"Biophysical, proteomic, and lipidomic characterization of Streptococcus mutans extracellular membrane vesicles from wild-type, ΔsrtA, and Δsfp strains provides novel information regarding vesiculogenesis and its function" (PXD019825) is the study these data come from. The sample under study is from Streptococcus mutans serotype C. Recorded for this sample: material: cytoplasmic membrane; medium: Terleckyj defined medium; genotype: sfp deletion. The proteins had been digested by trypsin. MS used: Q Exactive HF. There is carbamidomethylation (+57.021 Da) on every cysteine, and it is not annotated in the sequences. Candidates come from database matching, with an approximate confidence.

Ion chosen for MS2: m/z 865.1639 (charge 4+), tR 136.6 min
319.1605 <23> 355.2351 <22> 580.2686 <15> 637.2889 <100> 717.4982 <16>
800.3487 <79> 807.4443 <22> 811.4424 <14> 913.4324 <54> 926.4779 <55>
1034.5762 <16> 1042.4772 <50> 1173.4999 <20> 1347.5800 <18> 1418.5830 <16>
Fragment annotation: 319.1605 (y3 +GDK); 580.2686 (y5 +NF); 637.2889 (y6 +G); 800.3487 (y7 +Y); 913.4324 (y8 +L); 1042.4772 (y9 +E); 1173.4999 (y10 +M); 1347.5800 (y12 +SS); 355.2351 (b3 +ILQ); 811.4424 (b7); 926.4779 (b8 +D)
Interpretation: ILQLDDLDITNLEQSNDVASSMELYGNFGDK
Assignment confidence: probable, 90%
Alternatives: none
Molecular formula: C148H233N37O56S; Calculated mass: 3456.6243 Da; Precursor error: +0.6 ppm; Explained intensity: 87%; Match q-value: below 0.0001; Measured neutral mass: 3456.626 Da